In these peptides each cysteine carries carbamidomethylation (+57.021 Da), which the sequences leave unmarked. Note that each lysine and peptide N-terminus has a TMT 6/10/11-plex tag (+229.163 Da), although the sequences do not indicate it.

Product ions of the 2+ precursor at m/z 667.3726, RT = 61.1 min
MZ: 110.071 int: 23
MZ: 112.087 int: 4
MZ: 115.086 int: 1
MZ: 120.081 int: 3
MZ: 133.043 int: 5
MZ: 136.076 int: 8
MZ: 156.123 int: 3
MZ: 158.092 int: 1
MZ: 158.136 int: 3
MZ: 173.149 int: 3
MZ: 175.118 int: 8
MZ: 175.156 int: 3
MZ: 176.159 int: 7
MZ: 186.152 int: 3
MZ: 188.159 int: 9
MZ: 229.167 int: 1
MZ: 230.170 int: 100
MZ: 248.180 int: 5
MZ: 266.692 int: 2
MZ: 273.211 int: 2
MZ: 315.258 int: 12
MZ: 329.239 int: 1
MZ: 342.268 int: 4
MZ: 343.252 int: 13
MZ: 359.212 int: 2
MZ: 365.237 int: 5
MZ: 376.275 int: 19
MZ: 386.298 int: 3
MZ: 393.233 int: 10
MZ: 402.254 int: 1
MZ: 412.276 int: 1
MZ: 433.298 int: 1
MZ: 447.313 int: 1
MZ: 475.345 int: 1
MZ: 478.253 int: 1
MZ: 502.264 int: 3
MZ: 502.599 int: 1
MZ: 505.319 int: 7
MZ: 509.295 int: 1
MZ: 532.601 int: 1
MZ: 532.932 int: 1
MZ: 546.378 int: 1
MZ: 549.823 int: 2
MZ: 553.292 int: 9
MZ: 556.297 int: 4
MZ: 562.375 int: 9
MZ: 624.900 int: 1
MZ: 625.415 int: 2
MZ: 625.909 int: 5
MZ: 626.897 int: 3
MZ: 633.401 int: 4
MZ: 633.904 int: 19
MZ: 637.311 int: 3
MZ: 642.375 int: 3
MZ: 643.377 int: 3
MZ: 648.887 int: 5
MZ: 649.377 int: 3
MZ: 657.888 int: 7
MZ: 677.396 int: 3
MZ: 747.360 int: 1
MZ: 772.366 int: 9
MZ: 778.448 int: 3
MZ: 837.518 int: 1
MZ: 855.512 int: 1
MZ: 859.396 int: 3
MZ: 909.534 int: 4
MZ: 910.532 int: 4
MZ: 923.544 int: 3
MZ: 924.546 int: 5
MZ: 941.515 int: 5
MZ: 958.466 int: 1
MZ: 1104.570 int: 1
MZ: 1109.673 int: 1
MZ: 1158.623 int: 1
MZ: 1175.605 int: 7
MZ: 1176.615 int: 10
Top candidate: YYTDSVK (confidence 0.99)
PTMs: only the fixed ones | Elemental formula: C56[13C]8H98N10[15N]2O18 | Calculated monoisotopic mass: 1332.7331 Da | Error: -1.8 ppm | Bonds covered: 6 of 6 | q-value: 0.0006 | From protein: IgH variable region (A0A291NGV8) | Species: Felis catus | Precursor neutral mass: 1332.731 Da | Cleavage: one end was not made by the enzyme | Order not shown by the fragments: none
Peaks accounted for: 136.076 immonium Y, 230.170 intact tag, 365.237 a(1), 376.275 y(1), 393.233 b(1), 475.345 y(2), 556.297 b(2), 562.375 y(3), 677.396 y(4), 772.366 b(4), 778.448 y(5), 859.396 b(5), 941.515 y(6), 958.466 b(6)

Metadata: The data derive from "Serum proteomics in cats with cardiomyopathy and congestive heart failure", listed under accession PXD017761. The sample comes from Felis catus. The sample: material: serum. Proteins were subjected to digestion with trypsin. Which instrument? Q Exactive.